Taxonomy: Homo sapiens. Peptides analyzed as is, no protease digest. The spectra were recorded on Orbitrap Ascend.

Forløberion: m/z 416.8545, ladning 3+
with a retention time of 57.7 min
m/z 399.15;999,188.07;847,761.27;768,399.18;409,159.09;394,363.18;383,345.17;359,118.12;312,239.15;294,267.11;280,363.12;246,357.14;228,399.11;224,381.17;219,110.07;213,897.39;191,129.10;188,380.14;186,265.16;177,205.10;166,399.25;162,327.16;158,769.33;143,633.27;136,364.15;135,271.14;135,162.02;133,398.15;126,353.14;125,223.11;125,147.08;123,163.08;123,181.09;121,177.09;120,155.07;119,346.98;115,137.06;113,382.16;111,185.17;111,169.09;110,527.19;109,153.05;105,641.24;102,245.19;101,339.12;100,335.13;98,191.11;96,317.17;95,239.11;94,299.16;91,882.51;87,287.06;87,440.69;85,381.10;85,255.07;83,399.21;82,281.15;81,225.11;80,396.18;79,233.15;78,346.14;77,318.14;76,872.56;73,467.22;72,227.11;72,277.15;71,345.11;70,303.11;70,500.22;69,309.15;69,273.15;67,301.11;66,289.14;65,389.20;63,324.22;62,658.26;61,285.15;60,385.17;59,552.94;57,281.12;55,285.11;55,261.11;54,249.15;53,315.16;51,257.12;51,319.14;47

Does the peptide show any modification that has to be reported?
No, none to report.

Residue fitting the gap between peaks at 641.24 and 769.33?
Peak-to-peak difference 128.09; matches lysine (K), residue mass 128.09.

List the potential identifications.
HEMENKQFW
Probability: 0.99

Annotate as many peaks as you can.
110.07 = imm(H); 159.09 = imm(W); 205.10 = y1; 239.11 = a2; 267.11 = b2; 380.14 = b3-H2O; 385.17 = b6^2+; 398.15 = b3; 440.69 = b7-NH3^2+; 527.19 = b4; 641.24 = b5; 769.33 = b6; 897.39 = b7

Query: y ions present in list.
y1.

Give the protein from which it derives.
Small subunit processome component 20 homolog (UTP20, O75691), residues 748 to 756.